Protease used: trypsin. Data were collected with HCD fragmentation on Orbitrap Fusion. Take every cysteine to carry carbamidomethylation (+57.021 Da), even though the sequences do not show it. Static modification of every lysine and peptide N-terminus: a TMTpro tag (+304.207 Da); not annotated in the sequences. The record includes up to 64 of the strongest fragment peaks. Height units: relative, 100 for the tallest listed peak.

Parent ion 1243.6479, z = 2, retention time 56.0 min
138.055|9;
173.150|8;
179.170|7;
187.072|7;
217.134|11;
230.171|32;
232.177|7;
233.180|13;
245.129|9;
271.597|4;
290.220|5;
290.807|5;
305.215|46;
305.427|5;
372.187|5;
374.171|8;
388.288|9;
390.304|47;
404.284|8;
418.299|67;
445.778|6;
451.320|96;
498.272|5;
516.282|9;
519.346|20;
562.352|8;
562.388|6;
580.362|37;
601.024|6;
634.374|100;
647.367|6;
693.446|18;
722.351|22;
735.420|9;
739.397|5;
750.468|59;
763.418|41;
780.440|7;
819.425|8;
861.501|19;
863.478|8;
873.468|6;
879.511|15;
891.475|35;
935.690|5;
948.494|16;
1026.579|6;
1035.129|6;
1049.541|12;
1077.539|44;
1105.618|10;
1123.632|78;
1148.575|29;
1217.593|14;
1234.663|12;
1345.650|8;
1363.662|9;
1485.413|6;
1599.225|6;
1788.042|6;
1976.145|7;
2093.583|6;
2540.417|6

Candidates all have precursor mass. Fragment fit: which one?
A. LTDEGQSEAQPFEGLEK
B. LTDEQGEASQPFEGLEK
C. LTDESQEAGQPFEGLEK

B, LTDEQGEASQPFEGLEK. How many b and y ions does each candidate match? 13 for A, 16 for B and 12 for C.

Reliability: confident
Interpreted peaks:
451.320 → y1
580.362 → y2
693.446 → y3
750.468 → y4
879.511 → y5
1026.579 → y6
1123.632 → y7
418.299 → b1
519.346 → b2
634.374 → b3
763.418 → b4
891.475 → b5
948.494 → b6
1077.539 → b7
1148.575 → b8
1363.662 → b10
562.352 → y2-H2O
861.501 → y5-H2O
1105.618 → y7-H2O
873.468 → b5-H2O
1217.593 → b9-H2O
1345.650 → b10-H2O
390.304 → a1
735.420 → a4
863.478 → a5
1049.541 → a7
187.072 → int. GE
217.134 → int. PF-CO
245.129 → int. PF
374.171 → int. PFE
305.215 → cleaved tag